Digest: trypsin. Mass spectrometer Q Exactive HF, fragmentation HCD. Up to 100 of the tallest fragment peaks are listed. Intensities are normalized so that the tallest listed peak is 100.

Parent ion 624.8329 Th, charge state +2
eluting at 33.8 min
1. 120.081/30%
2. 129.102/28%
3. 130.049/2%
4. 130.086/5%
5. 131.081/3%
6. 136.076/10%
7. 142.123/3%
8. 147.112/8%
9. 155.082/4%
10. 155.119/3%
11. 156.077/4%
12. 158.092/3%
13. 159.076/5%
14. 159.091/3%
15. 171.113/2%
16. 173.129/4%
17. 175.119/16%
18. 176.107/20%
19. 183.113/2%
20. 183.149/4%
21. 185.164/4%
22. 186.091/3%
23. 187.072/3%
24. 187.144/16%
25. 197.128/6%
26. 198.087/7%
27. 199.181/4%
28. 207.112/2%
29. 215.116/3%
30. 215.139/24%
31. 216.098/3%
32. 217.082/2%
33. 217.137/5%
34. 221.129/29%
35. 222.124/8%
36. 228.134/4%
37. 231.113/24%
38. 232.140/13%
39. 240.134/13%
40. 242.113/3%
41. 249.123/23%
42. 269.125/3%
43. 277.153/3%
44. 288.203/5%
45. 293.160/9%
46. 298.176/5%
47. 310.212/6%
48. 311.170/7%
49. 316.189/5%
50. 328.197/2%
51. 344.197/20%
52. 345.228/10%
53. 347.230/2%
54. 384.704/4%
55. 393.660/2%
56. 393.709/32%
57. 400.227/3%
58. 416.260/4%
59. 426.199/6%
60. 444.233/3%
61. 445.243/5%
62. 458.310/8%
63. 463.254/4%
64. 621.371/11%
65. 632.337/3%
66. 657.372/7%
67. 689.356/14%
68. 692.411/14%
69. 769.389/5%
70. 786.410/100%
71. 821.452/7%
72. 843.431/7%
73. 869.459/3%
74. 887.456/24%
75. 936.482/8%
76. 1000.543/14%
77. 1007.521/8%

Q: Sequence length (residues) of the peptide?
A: It contains 11 residues.

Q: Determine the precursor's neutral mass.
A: M = (m/z − 1.00728) × 2 = 1247.651 Da.

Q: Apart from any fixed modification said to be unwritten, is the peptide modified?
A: No, there is none to report.

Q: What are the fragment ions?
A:
y1 +R 175.12
y2 +I 288.20
y3 +Q 416.26
y5 +SE 632.34
y6 +G 689.36
y7 +P 786.41
y7²⁺ 393.71
y8 +T 887.46
y8²⁺ 444.23
y9 +I 1000.54
b2 +FT 249.12
b4 +IT 463.25
y1-NH3 158.09
y7-NH3 769.39
y7-H2O²⁺ 384.70
b2-H2O 231.11
b3-H2O 344.20
b4-H2O 445.24
a2 221.13
int(PG) 155.08
int(TI-CO) 187.14
int(TI-H2O) 197.13
int(TI) 215.14
int(SE) 217.08
int(PGS) 242.11
int(TIT-H2O) 298.18
int(TIT) 316.19
imm F 120.08

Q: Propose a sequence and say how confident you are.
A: FTITPGSEQIR, probability 99%

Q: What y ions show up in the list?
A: y1, y2, y3, y5, y6, y7, y8 and y9.

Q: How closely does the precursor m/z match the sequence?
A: Compared with the calculated m/z (624.8328), the error amounts to +0.2 ppm.